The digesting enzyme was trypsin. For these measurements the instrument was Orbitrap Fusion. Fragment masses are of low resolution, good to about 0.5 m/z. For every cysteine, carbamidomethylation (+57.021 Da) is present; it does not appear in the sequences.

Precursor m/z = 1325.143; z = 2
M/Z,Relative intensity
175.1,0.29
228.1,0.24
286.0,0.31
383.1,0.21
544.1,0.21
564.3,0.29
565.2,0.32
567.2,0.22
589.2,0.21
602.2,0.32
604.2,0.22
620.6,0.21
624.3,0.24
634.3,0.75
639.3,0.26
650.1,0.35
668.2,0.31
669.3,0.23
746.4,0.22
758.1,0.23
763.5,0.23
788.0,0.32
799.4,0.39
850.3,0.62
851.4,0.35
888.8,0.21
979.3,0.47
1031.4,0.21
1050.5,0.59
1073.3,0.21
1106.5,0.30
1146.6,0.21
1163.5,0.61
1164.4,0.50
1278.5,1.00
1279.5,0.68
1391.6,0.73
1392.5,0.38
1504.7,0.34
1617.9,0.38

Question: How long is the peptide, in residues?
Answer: The peptide has 25 residues.

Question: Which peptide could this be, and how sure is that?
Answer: NLGDSDTLSELLIDIAESEGISSDR (0.99)

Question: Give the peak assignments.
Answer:
175.1  y1
634.3  y6
763.5  y7
850.3  y8
979.3  y9
1050.5  y10
1163.5  y11
1278.5  y12
1391.6  y13
1504.7  y14
1617.9  y15
228.1  b2
602.2  b6
1073.3  y20-H2O²⁺
383.1  b4-NH3
799.4  b8-NH3
851.4  y8+i
1164.4  y11+i
1279.5  y12+i
1392.5  y13+i

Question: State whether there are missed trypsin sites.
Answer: Count: 0.

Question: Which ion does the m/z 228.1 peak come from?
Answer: m/z 228.1 is labelled b2, which refers to the first 2 residues (NL), charge 1+.